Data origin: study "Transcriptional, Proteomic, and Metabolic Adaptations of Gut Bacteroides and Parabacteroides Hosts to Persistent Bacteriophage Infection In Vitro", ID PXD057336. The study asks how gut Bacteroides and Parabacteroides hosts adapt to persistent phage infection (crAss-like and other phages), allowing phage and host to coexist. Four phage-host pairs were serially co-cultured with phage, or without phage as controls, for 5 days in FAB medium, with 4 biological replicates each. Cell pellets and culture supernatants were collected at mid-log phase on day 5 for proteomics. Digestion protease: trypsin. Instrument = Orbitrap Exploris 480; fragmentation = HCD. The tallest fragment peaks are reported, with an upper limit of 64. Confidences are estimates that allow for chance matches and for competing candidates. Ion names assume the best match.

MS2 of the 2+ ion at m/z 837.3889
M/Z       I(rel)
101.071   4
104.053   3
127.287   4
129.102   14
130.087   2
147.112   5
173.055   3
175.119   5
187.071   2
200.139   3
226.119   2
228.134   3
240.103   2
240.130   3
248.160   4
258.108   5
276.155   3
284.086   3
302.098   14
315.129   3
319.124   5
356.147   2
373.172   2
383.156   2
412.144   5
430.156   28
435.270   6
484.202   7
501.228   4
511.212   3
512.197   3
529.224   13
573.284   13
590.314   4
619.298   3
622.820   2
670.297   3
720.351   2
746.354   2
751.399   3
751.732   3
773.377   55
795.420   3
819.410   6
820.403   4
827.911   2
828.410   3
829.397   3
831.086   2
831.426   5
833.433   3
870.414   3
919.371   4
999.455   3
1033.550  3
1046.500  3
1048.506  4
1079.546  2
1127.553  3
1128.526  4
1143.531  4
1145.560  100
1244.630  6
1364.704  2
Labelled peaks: 147.112 is y1 +K, 276.155 is y2 +E, 590.314 is y5 +NTV, 1048.506 is y9, 1145.560 is y10 +P, 573.284 is y10^2, 1244.630 is y11 +V, 622.820 is y11^2, 173.055 is b2 +DG, 302.098 is b3 +E, 430.156 is b4 +Q, 529.224 is b5 +V, 129.102 is y1-H2O, 130.087 is y1-NH3, 1127.553 is y10-H2O, 1128.526 is y10-NH3, 284.086 is b3-H2O, 412.144 is b4-H2O, 511.212 is b5-H2O, 512.197 is b5-NH3, 501.228 is a5, 187.071 is internal GE, 200.139 is internal QV-CO, 228.134 is internal QV, 258.108 is internal EQ, 315.129 is internal GEQ, 670.297 is internal PGC(+57.02)QLN, 101.071 is imm(Q)
Top candidate: DGEQVPGC(+57.02)QLNTVEK
P(correct): 0.99
Mods: carbamidomethylation on C8
Calculated mass: 1672.7726 Da
Precursor mass error: -5.6 ppm
Share of listed intensity explained: 60%
Measured neutral mass: 1672.763 Da